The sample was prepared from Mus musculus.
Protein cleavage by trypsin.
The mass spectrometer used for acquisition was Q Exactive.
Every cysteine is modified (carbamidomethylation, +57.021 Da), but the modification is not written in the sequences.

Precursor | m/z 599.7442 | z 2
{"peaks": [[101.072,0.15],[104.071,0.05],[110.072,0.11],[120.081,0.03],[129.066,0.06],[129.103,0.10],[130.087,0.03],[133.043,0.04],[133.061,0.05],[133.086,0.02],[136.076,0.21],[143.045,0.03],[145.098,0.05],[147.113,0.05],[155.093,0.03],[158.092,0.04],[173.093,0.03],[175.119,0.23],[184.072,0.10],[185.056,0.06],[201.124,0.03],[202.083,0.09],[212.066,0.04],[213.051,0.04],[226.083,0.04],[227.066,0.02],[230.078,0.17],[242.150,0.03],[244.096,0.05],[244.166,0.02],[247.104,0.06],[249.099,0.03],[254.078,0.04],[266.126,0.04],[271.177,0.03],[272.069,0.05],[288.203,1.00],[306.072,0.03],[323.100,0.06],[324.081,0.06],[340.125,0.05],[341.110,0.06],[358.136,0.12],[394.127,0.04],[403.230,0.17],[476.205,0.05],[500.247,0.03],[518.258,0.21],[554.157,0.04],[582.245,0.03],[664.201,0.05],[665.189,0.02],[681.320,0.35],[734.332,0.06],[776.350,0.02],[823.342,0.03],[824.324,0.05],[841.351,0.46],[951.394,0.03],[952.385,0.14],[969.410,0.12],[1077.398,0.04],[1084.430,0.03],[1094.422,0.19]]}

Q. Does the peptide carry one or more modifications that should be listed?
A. No, nothing to report.

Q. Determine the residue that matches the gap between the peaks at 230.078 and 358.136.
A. Observed difference: 128.058. Matching residue: glutamine (Q). Residue mass: 128.059.

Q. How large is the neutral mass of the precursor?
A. (m/z − 1.00728) × 2 = 1197.474 Da.

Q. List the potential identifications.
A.
- NDQCYDDIR | confident

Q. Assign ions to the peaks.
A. [(101.072, "Q immonium"), (133.043, "C(cam) immonium"), (136.076, "Y immonium"), (158.092, "y1-NH3"), (175.119, "y1"), (202.083, "a2"), (212.066, "b2-H2O"), (213.051, "b2-NH3"), (230.078, "b2"), (271.177, "y2-NH3"), (288.203, "y2"), (340.125, "b3-H2O"), (341.110, "b3-NH3"), (358.136, "b3"), (394.127, "internal YDD"), (403.230, "y3"), (476.205, "y7-H2O++"), (500.247, "y4-H2O"), (518.258, "y4"), (554.157, "internal CYDD"), (664.201, "b5-NH3"), (681.320, "y5"), (823.342, "y6-H2O"), (824.324, "y6-NH3"), (841.351, "y6"), (951.394, "y7-H2O"), (952.385, "y7-NH3"), (969.410, "y7"), (1084.430, "y8")]

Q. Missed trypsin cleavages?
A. There are none.

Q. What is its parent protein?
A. Coronin-1C (Coro1c, Q9WUM4), residues 20 to 28.

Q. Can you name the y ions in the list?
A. y1, y2, y3, y4, y5, y6, y7 and y8.

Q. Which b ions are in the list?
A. b2 and b3.